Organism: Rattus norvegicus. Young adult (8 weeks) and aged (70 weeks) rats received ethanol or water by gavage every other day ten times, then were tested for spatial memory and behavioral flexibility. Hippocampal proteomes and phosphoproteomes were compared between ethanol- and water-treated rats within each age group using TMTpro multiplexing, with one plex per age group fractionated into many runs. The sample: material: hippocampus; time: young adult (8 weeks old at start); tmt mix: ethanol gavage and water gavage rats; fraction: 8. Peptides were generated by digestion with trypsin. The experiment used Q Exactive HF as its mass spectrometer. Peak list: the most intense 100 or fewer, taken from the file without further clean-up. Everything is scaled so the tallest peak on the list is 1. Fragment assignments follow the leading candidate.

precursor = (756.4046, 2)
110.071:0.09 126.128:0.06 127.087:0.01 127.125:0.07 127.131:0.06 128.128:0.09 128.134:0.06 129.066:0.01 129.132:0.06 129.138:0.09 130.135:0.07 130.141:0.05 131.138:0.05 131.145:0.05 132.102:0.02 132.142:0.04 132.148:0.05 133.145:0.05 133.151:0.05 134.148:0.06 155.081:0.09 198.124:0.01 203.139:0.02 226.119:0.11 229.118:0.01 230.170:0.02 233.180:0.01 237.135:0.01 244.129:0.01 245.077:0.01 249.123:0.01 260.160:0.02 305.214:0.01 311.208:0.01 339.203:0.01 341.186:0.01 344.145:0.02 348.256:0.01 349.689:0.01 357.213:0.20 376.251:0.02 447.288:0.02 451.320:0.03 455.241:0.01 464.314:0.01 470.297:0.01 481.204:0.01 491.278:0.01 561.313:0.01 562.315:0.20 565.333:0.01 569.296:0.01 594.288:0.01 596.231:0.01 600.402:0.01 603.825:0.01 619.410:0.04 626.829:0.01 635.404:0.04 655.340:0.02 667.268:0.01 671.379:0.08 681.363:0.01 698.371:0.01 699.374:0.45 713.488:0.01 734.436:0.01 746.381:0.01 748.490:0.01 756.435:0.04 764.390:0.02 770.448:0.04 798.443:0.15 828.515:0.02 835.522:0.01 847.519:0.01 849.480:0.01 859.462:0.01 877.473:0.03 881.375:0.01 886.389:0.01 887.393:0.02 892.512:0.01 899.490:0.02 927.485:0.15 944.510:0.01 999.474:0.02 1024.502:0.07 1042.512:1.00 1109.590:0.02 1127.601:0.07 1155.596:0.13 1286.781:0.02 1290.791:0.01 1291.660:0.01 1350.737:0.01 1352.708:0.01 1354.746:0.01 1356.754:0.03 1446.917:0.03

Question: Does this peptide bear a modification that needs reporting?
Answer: Yes. Modification list: a TMTpro tag on the N-terminus.

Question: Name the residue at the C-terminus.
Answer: L/I, leucine or isoleucine.

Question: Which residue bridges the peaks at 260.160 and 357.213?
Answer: Measured gap 97.053 versus residue mass 97.053: a match to proline (P).

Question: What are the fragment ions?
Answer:
- y(2) +AL, 203.139
- y(3) +G, 260.160
- y(4) +P, 357.213
- y(5) +L, 470.297
- b(1) +[TMTpro]-A, 376.251
- b(2) +A, 447.288
- b(3) +D, 562.315
- b(4) +H, 699.374
- b(5) +V, 798.443
- b(6) +E, 927.485
- b(7) +D, 1042.512
- b(8) +L, 1155.596
- b(9) 2+ +P, 626.829
- b(10) 2+ +G, 655.340
- y(4)-H2O, 339.203
- b(4)-H2O, 681.363
- b(6)-H2O 2+, 455.241
- b(7)-H2O, 1024.502
- b(8)-H2O 2+, 569.296
- b(10)-H2O, 1291.660
- a(1), 348.256
- a(4), 671.379
- a(5), 770.448
- a(6), 899.490
- a(8), 1127.601
- int PG-CO, 127.087
- int GA, 129.066
- int PG, 155.081
- int PGA, 226.119
- int VE, 229.118
- int HV, 237.135
- int ED, 245.077
- int VED, 344.145
- int DHVE, 481.204
- immonium H, 110.071
- tag ion, 305.214
- reporter ion, 126.128
- reporter ion, 127.125
- reporter ion, 127.131
- reporter ion, 128.128
- reporter ion, 128.134
- reporter ion, 129.132
- reporter ion, 129.138
- reporter ion, 130.135
- reporter ion, 130.141
- reporter ion, 131.138
- reporter ion, 131.145
- reporter ion, 132.142
- reporter ion, 132.148
- reporter ion, 133.145
- reporter ion, 133.151
- reporter ion, 134.148

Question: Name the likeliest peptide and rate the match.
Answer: [TMTpro]-AADHVEDLPGAL
Estimated confidence: 99%

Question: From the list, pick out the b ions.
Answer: b1, b2, b3, b4, b5, b6, b7, b8, b9 and b10.

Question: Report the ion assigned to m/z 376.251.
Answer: m/z 376.251 is assigned as b(1), that is, the first residue (A), charge 1+.

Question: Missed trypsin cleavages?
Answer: Zero missed sites.

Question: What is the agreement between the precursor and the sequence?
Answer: The error is -0.4 ppm, given a calculated m/z of 756.4049.